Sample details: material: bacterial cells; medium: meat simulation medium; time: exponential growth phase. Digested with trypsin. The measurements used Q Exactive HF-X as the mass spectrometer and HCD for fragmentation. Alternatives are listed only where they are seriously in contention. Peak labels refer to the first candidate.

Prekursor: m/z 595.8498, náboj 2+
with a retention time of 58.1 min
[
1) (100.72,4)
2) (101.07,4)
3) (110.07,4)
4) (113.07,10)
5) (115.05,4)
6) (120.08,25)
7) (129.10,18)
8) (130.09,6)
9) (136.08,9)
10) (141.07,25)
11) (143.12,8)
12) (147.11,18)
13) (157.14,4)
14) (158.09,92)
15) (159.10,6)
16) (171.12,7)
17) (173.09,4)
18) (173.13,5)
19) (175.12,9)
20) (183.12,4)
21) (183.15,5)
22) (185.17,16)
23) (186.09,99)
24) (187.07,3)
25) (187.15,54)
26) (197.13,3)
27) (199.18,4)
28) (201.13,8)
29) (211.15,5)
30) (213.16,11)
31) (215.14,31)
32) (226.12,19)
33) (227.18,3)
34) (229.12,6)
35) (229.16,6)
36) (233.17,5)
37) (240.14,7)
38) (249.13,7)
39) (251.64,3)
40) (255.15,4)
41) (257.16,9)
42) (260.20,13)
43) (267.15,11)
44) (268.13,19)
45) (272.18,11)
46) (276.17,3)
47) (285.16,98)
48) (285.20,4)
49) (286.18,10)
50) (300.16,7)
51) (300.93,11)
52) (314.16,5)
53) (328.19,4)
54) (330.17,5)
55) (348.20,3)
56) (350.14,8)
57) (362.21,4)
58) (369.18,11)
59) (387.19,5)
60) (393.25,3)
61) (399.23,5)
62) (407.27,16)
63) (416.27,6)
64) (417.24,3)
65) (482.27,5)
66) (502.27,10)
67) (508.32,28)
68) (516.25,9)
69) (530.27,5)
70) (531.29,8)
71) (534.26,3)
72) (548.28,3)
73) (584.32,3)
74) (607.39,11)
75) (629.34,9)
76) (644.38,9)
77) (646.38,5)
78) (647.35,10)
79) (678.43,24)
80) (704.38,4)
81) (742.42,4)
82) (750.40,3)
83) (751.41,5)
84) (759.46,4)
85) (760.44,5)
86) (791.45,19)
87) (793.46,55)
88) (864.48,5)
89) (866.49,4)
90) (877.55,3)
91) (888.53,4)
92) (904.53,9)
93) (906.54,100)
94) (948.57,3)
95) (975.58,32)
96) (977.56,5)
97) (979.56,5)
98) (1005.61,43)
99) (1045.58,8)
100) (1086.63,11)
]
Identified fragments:
- y1, 147.11
- y2, 260.20
- y3, 407.27
- y4, 508.32
- y5, 607.39
- y6, 678.43
- y7, 793.46
- y8, 906.54
- y9, 1005.61
- b2, 186.09
- b3, 285.16
- b6, 584.32
- y1-H2O, 129.10
- y1-NH3, 130.09
- y8-H2O, 888.53
- b3-H2O, 267.15
- b3-NH3, 268.13
- a2, 158.09
- a3, 257.16
- internal AV-CO, 143.12
- internal AV, 171.12
- internal VT-CO, 173.13
- internal VT-H2O, 183.12
- internal VL-CO, 185.17
- internal DA, 187.07
- internal VT, 201.13
- internal VL, 213.16
- internal LD, 229.12
- internal TF, 249.13
- internal LDA, 300.16
- internal VLD, 328.19
- internal VTF, 348.20
- internal TFL, 362.21
- internal DAVT, 387.19
- internal AVLD, 399.23
- imm. F, 120.08
Possible peptides:
* NAVLDAVTFLK	secure, 99%
Formula: C55H91N13O16; Calculated monoisotopic mass: 1189.6707 Da; Precursor mass error: +12.1 ppm; Cleavages seen: 9 of 10; Taxon: Carnobacterium maltaromaticum; Precursor neutral mass: 1189.685 Da